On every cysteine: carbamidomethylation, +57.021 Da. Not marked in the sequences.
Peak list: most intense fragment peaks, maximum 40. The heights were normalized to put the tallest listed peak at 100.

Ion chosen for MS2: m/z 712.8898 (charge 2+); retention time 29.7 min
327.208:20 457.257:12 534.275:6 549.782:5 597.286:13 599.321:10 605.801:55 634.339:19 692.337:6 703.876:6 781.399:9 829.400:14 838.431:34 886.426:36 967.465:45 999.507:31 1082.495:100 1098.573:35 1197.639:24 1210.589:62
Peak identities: y5 = 534.275 | y7 +SA = 692.337 | y8 +H = 829.400 | y9 +G = 886.426 | y10 +I = 999.507 | y11 +V = 1098.573 | y11(2+) = 549.782 | y12 +V = 1197.639 | y12(2+) = 599.321 | b3 +NIV = 327.208 | precursor-H2O(2+) = 703.876
Sequence: NIVVIGHSACGGIK 99%
Mods: only the fixed ones | Elemental formula: C61H105N19O18S | Precursor error: +3.1 ppm | Measured neutral mass: 1423.765 Da | Stretches of unproven order: N1-I2, S8-A9, C10-K14

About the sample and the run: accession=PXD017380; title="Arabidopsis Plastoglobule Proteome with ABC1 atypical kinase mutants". The sample was taken from Arabidopsis thaliana. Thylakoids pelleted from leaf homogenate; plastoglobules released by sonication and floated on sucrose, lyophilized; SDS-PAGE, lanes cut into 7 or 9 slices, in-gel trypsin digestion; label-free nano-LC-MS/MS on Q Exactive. Sample conditions: strain: Col-0; time: 2.5 weeks growth; medium: soil, 16 hour photoperiod. Proteins were cut into peptides with trypsin. Run on Q Exactive.